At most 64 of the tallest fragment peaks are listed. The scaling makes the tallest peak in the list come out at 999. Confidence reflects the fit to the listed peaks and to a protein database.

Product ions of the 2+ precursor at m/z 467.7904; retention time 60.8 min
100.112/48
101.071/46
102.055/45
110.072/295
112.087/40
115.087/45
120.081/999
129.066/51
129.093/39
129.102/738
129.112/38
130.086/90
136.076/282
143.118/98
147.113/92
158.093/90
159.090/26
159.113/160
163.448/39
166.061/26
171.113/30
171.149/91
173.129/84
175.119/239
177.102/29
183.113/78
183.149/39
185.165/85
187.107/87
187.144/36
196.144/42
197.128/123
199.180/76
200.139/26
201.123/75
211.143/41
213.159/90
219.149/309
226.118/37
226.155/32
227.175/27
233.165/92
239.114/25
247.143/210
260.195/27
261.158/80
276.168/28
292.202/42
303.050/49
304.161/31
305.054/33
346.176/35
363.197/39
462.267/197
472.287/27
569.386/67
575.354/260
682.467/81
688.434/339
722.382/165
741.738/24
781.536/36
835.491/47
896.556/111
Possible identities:
- VFLLVTSR | 99%
PTMs: none | Formula: C44H75N11O11 | Precursor mass error: +1.6 ppm | Intensity explained: 41% | Bonds covered: 6 of 7 | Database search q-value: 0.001 | Order not shown by the fragments: T6-S7
Assigned peaks:
175.119	y1
363.197	y3
462.267	y4
575.354	y5
688.434	y6
835.491	y7
247.143	b2
158.093	y1-NH3
346.176	y3-NH3
219.149	a2
112.087	Imm-R-NH3
120.081	Imm-F
129.112	Imm-R

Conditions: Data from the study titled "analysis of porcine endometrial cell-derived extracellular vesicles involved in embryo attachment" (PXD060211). Sample: Sus scrofa domesticus. Sample details: strain: primary endometrial cells; material: extracellular vesicles from cell culture medium; medium: DMEM without fetal bovine serum. Digestion: trypsin. Recorded on Q Exactive.